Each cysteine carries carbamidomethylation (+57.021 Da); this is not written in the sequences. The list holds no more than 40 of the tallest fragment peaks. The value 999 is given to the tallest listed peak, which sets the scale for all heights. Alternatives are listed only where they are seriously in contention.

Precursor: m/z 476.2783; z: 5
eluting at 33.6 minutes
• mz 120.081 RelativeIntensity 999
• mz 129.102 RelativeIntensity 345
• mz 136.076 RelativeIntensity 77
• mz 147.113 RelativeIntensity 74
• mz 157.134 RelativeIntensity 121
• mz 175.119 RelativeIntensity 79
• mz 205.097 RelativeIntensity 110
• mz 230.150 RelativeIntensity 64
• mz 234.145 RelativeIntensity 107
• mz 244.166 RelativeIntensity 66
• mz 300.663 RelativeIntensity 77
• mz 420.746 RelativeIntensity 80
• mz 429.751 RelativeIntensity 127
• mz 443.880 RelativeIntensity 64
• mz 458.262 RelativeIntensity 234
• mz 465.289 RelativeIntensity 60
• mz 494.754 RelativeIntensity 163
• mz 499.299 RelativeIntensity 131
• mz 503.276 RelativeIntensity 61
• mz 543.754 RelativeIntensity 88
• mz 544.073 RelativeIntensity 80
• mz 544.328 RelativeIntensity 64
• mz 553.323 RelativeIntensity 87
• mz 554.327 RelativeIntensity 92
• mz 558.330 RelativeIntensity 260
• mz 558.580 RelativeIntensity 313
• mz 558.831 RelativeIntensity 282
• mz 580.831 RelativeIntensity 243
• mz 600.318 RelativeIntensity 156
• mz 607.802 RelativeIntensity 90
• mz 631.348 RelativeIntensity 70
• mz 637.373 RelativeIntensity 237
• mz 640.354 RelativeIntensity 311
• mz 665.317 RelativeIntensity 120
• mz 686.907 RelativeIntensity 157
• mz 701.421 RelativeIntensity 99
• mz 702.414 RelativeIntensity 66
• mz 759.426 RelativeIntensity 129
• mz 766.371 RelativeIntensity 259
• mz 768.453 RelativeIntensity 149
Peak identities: 175.12 y1 +R; 553.32 y5; 640.35 y6 +S; 768.45 y7 +K; 499.30 y9(2+) +TK; 580.83 y10(2+) +Y; 637.37 y11(2+) +L; 686.91 y12(2+) +V; 701.42 y19(3+); 205.10 b2 +FG; 230.15 internal TK; 120.08 immonium F; 136.08 immonium Y
Likeliest peptide: FGAFARGAKVVLYTKKSGAHLR (prob. 0.90)
Modified residues: none; Chemical formula: C110H177N33O26; Explained intensity: 43%; Cleavages seen: 10 of 21; Protein: Cartilage acidic protein 1 (CRTAC1, Q9NQ79); Neutral mass: 2376.355 Da; Order not shown by the fragments: F1-G2, F4-V10, T14-K15, G18-L21

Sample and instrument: This one is from Homo sapiens. The protein sample was treated with trypsin for digestion. The fragments were produced by HCD.